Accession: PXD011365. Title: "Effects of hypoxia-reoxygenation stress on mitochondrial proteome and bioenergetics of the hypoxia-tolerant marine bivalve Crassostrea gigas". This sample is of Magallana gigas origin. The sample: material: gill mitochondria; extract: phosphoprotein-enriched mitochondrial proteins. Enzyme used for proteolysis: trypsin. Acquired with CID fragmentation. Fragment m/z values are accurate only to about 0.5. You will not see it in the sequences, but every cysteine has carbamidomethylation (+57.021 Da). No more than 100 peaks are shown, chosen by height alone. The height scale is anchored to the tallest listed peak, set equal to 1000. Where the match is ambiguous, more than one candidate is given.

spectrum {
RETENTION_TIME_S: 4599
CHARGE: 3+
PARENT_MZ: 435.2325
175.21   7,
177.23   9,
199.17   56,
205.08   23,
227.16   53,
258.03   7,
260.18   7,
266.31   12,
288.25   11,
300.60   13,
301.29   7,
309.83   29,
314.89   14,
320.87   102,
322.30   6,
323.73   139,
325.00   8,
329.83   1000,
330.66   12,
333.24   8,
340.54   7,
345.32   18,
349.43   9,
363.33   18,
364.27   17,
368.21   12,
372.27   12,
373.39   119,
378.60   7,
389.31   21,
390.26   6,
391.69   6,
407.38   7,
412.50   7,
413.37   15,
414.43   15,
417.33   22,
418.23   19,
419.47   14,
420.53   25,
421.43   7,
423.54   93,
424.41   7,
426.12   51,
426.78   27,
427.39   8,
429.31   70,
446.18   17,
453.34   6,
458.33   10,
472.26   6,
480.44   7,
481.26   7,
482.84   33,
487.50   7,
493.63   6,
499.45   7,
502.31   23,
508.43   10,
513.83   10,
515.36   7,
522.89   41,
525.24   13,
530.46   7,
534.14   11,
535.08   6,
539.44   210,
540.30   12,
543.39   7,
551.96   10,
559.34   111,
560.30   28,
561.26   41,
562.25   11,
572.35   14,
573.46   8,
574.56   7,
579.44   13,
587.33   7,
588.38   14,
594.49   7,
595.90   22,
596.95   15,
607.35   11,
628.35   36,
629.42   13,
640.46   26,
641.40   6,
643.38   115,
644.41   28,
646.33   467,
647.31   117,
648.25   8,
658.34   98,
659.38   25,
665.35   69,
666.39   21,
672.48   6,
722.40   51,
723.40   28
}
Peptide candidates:
- SLENDVSLWLK [0.85]
- other [0.15]
PTMs: none | Theoretical neutral mass: 1302.6820 Da | Mass error: -4.8 ppm | Intensity explained: 57% | Bond coverage: 3 of 10 | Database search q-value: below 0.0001 | Observed mass: 1302.676 Da | Order taken from the database: S1-V6, L8-W9, L10-K11
Assignments: [(320.87, "b6-H2O²⁺"), (323.73, "y5²⁺"), (329.83, "b6²⁺"), (373.39, "y6²⁺ or b7²⁺"), (426.12, "b4-H2O"), (522.89, "b9²⁺"), (559.34, "y4"), (560.30, "y4 M+1"), (646.33, "y5"), (647.31, "y5 M+1"), (658.34, "b6"), (659.38, "b6 M+1")]